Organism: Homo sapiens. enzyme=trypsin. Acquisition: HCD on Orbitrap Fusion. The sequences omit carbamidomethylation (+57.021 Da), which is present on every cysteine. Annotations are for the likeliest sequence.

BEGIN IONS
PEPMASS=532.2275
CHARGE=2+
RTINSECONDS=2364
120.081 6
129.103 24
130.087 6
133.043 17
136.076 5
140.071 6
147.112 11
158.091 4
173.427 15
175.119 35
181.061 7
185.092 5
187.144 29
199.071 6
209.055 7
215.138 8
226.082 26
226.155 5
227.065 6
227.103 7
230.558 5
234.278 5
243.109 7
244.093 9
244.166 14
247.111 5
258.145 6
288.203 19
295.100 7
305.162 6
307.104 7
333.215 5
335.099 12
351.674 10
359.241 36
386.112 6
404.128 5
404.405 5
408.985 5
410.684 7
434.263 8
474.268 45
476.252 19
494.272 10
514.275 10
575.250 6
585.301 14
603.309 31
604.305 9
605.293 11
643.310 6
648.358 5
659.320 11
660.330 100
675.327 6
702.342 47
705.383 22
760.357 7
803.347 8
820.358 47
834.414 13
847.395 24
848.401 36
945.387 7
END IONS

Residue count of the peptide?
Residue count: 9.

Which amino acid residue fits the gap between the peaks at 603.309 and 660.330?
Difference 57.021, in line with glycine (G) (residue mass 57.021).

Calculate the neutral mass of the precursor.
Taking the proton mass 1.00728 off the m/z and then multiplying by 2 gives 1062.440 Da.

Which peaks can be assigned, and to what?
- y1, 175.119
- y2, 288.203
- y3, 359.241
- y4, 474.268
- y5, 603.309
- y6, 660.330
- y7, 820.358
- y7(2+), 410.684
- b2, 244.093
- y1-NH3, 158.091
- y5-H2O, 585.301
- y6-NH3, 643.310
- b2-H2O, 226.082
- b2-NH3, 227.065
- b3-H2O, 386.112
- imm C(cam), 133.043

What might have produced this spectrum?
ENCGEDALR [0.99]